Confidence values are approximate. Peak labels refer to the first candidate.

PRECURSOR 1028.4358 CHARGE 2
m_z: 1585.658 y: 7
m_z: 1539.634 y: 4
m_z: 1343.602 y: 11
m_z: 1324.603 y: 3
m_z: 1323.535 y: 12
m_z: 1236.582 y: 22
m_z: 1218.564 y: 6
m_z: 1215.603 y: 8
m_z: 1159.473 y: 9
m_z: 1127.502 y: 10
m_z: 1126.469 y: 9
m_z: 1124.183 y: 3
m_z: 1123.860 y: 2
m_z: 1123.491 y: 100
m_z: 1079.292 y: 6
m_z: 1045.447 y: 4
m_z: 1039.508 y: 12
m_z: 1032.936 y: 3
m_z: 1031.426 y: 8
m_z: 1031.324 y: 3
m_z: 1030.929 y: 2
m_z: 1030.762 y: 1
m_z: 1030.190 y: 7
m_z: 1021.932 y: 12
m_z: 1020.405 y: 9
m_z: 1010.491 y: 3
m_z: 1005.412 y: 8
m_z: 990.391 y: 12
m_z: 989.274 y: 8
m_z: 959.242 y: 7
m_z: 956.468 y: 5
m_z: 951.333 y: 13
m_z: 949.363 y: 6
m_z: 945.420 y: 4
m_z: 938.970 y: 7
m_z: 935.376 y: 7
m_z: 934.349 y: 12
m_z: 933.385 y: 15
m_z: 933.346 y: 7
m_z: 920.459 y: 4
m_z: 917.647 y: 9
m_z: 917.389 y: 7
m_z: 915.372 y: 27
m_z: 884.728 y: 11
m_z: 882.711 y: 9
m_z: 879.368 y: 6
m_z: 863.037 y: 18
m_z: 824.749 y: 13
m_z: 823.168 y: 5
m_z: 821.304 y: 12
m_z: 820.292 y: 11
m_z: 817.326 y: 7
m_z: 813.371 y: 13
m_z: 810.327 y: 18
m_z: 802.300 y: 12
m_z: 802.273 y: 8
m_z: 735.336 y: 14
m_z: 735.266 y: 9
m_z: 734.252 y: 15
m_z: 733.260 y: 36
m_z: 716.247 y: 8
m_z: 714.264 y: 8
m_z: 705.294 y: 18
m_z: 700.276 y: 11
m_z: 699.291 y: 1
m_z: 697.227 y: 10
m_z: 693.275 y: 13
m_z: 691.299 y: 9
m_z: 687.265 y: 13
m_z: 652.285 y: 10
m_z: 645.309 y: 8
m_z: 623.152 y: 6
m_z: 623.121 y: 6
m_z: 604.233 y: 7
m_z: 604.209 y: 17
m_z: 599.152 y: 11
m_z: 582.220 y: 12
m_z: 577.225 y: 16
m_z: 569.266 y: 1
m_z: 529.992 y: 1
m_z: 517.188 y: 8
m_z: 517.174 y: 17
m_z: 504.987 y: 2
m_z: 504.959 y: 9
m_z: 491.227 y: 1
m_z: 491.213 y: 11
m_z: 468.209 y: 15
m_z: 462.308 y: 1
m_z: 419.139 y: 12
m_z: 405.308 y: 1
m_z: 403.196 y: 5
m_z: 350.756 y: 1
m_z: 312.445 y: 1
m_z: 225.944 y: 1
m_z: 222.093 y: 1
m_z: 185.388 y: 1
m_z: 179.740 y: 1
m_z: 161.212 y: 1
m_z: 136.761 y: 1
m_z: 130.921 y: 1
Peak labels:
| m/z | ion |
|---|---|
| 1123.491 | y9 |
| 733.260 | b7 |
| 915.372 | b9-H2O |
| 1236.582 | y10 |
| 604.209 | b6 |
| 933.385 | b9 |
| 820.292 | b8 |
| 491.213 | internal-PEYT |
| 1159.473 | b11 |
| 716.247 | b7-NH3 |
| 517.188 | b5 |
| 802.273 | b8-H2O |
| 879.368 | y7-H2O |
| 1218.564 | y10-H2O |
Best match: DSGQESESIPEYTAEEER [0.90]
Formula: C83H126N22O39 | Error: +0.9 ppm | Bonds covered: 6 of 17 | Taxon: Homo sapiens | Residues whose order the peaks leave open: D1-E5, P10-E11, Y12-R18

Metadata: The biological material was derived from Homo sapiens. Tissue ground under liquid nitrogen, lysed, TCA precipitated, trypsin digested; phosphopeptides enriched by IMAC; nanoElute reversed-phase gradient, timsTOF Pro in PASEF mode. Recorded for this sample: material: esophagogastric junction tissue. Peptides were produced with trypsin as the protease.